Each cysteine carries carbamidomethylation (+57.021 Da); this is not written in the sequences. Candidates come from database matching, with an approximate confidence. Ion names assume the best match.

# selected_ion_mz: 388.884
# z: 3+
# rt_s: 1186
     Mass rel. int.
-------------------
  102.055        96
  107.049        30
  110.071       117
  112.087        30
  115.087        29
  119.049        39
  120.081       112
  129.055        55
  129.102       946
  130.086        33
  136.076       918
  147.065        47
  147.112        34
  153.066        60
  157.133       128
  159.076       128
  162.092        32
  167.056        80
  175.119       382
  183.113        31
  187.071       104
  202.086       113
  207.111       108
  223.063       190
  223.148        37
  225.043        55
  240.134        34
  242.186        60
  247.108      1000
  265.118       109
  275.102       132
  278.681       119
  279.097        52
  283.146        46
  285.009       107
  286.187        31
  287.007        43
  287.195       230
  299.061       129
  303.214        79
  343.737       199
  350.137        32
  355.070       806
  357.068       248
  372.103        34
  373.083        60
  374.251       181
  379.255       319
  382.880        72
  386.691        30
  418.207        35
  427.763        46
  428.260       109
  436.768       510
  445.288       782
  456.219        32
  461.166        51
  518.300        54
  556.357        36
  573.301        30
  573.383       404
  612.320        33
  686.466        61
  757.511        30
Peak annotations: 175.119 y1+ +R | 303.214 y2+ +K | 374.251 y3+ +A | 445.288 y4+ +A | 223.148 y4++ | 573.383 y5+ +K | 287.195 y5++ | 686.466 y6+ +L | 343.737 y6++ | 757.511 y7+ +A | 379.255 y7++ | 436.768 y8++ +D | 518.300 y9++ +Y | 286.187 y2-NH3+ | 428.260 y4-NH3+ | 556.357 y5-NH3+ | 278.681 y5-NH3++ | 427.763 y8-H2O++ | 275.102 b2-H2O+ | 461.166 b4-H2O+ | 102.055 a1+ | 265.118 a2+ | 382.880 p-H2O+++ | 159.076 internal DA-CO | 187.071 internal DA | 242.186 internal LK | 279.097 internal YD | 350.137 internal YDA | 112.087 imm. R-NH3 | 136.076 imm. Y
ID: EYDALKAAKR - 99%
PTMs: none
Molecular formula: C51H85N15O16
Bond coverage: 9 of 9
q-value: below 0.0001
From protein: Leucine-rich repeat-containing protein 59 (LRRC59, Q96AG4)
Location: 202-211
Species: Homo sapiens
Order not shown by the fragments: none

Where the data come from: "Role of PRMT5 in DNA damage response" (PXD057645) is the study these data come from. The origin of the sample is Homo sapiens. Cleaved with trypsin. The instrument in this experiment was Orbitrap Exploris 240; ions were fragmented by HCD.